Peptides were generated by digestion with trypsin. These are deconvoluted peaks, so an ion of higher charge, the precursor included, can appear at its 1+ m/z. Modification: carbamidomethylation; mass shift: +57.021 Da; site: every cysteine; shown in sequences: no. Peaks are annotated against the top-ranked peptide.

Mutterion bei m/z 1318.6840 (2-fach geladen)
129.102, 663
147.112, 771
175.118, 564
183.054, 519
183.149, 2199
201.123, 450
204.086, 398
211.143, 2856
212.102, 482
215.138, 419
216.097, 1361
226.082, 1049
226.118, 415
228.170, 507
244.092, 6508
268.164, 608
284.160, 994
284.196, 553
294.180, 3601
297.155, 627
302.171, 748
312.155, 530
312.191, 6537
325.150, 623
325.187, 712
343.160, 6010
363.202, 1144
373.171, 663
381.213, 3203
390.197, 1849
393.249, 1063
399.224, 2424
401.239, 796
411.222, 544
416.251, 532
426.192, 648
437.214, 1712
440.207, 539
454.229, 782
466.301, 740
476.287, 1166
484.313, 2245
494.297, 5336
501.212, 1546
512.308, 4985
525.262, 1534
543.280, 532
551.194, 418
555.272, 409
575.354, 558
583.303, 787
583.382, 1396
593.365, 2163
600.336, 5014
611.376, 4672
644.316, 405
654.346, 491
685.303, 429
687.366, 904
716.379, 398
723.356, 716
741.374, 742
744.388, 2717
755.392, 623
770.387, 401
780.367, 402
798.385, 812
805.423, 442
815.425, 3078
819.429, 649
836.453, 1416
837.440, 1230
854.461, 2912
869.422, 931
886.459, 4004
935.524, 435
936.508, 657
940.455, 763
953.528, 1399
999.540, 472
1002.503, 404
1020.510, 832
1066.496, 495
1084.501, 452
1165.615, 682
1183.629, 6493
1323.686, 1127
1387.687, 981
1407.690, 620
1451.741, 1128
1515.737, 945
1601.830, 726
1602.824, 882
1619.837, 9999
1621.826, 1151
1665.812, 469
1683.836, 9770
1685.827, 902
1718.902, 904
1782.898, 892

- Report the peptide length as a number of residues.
  Peptide length = 27 residues.

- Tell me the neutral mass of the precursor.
  A neutral mass of 2635.353 Da follows from (m/z − 1.00728) × 2.

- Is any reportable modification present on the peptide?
  Yes. Modification list: oxidation on M15.

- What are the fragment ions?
  147.112 → y(1)
390.197 → y(3)
600.336 → y(5)
687.366 → y(6)
744.388 → y(7)
815.425 → y(8)
886.459 → y(9)
999.540 → y(10)
1183.629 → y(12)
1387.687 → y(14)
1515.737 → y(16)
1683.836 → y(18)
1782.898 → y(19)
244.092 → b(2)
343.160 → b(3)
654.346 → b(6)
741.374 → b(7)
854.461 → b(8)
953.528 → b(9)
129.102 → y(1)-H2O
373.171 → y(3)-NH3
583.303 → y(5)-NH3
1165.615 → y(12)-H2O
1323.686 → y(14)-CH4SO
1451.741 → y(16)-CH4SO
1619.837 → y(18)-CH4SO
1665.812 → y(18)-H2O
1718.902 → y(19)-CH4SO
226.082 → b(2)-H2O
325.150 → b(3)-H2O
836.453 → b(8)-H2O
837.440 → b(8)-NH3
935.524 → b(9)-H2O
936.508 → b(9)-NH3
216.097 → a(2)
183.149 → PL-CO internal
201.123 → SL internal
211.143 → PL internal
215.138 → LT internal
226.118 → PAG internal
268.164 → VPA internal
284.160 → LTS-H2O internal
294.180 → PLT-H2O internal
297.155 → PAGA internal
302.171 → LTS internal
312.191 → PLT internal
325.187 → PIN internal
399.224 → PLTS internal
401.239 → TSLV internal
454.229 → PINE internal
501.212 → PAGAGM(ox) internal
512.308 → PLTSL internal
611.376 → PLTSLV internal

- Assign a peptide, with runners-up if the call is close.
  NEVPLTSLVPAGAGM(ox)PSIAAGSPINEK
Certainty: high

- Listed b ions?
  b2, b3, b6, b7, b8 and b9.

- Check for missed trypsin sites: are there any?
  None present.

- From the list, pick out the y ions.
  y1, y3, y5, y6, y7, y8, y9, y10, y12, y14, y16, y18 and y19.